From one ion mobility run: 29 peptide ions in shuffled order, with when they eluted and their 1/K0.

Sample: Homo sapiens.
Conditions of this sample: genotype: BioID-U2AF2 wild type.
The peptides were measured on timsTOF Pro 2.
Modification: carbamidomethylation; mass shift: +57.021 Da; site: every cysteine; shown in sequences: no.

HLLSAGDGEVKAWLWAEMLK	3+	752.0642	94.1	1.040
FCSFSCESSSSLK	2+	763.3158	49.5	1.021
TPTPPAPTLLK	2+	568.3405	57.9	0.945
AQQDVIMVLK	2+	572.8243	61.9	0.959
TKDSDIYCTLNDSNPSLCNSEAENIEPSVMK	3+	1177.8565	73.3	1.131
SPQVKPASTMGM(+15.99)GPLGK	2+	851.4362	42.0	1.106
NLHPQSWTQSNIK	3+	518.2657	42.2	0.834
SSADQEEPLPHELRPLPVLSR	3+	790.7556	68.0	0.978
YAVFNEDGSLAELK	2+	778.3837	72.0	1.048
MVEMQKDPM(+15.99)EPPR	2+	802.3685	35.2	1.072
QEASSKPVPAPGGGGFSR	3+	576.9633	35.9	0.895
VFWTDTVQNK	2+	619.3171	57.6	0.949
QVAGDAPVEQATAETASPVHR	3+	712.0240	48.6	1.014
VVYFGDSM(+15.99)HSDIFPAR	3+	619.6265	65.3	0.924
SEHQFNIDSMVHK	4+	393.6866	47.5	0.751
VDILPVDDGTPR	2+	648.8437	63.3	0.966
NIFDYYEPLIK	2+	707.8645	87.8	0.989
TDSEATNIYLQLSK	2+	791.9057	67.3	1.032
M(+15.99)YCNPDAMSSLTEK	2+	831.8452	52.4	1.074
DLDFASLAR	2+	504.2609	71.9	0.858
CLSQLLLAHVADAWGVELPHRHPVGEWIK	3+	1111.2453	107.6	1.309
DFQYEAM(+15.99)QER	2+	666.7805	41.3	0.958
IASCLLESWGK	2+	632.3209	68.5	0.936
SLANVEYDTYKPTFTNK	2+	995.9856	59.8	1.232
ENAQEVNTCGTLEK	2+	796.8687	36.0	1.036
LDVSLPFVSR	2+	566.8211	82.0	0.890
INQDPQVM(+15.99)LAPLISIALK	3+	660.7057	97.9	0.949
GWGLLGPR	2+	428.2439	63.3	0.810
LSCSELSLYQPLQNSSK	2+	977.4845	69.3	1.168